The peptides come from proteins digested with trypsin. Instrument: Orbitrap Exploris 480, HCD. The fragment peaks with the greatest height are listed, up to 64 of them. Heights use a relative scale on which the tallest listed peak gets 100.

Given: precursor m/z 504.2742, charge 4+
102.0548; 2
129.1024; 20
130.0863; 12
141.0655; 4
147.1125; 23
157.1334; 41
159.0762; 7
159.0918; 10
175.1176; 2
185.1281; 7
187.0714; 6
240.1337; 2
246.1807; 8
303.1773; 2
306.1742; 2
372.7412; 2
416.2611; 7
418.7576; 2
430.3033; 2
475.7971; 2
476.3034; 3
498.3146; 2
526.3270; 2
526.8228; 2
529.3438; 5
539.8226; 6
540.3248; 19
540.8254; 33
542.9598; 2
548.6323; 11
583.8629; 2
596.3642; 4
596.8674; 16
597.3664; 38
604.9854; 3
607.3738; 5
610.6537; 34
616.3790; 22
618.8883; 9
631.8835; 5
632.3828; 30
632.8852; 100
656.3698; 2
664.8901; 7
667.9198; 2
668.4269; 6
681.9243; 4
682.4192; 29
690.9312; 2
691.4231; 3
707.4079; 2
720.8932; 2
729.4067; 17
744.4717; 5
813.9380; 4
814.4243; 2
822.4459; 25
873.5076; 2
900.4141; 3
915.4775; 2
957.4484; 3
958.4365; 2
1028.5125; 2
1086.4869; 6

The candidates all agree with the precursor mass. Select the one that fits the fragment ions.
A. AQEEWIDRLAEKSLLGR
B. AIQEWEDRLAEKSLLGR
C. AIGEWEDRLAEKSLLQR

The answer is C. Matched b and y ions: 2 for A, 5 for B and 17 for C.

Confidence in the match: 99%
Fragment annotation: 175.1176 y1, 303.1773 y2, 416.2611 y3, 529.3438 y4, 616.3790 y5, 744.4717 y6, 372.7412 y6^2+, 873.5076 y7, 607.3738 y10^2+, 664.8901 y11^2+, 729.4067 y12^2+, 822.4459 y13^2+, 548.6323 y13^3+, 915.4775 y15^2+, 610.6537 y15^3+, 185.1281 b2, 957.4484 b8, 656.3698 y11-17^2+, 720.8932 y12-17^2+, 813.9380 y13-17^2+, 157.1334 a2, 102.0548 imm(E), 159.0918 imm(W)